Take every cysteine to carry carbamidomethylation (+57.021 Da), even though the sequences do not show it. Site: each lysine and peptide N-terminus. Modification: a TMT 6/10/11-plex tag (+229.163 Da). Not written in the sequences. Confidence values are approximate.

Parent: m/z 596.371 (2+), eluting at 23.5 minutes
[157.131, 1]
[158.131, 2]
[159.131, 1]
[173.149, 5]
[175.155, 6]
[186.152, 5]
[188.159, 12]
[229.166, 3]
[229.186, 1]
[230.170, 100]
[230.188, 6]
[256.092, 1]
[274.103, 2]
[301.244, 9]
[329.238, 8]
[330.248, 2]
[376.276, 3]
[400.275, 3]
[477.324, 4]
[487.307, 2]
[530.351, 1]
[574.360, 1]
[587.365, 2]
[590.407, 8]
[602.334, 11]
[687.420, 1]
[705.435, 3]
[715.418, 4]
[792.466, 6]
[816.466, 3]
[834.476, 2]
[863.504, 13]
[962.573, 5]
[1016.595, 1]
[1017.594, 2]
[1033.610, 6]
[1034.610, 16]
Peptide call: VASDITK (confident, 99%)
Formula: C47[13C]8H96N10[15N]2O16 | Intensity explained: 70%
Fragment annotation: 230.17 whole tag | 863.50 y6 | 602.33 b4 | 301.24 a1 | 590.41 y3 | 329.24 b1 | 792.47 y5 | 715.42 b5 | 477.32 y2 | 400.28 b2 | 376.28 y1 | 816.47 b6 | 705.44 y4 | 587.37 p-18^2 | 487.31 b3 | 274.10 int ASD | 256.09 int ASD-18 | 687.42 y4-18

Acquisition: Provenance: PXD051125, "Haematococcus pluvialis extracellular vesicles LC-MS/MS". Sample conditions: organism: Haematococcus pluvialis; material: extracellular vesicles from culture medium; treatment: high light (350 µmol/m2/s) and sodium acetate (45 mM) stress; extract: exosome protein extraction kit, tryptic peptides; method: TMT labelling, HPLC fractionation, LC-MS/MS. The peptides come from proteins digested with trypsin.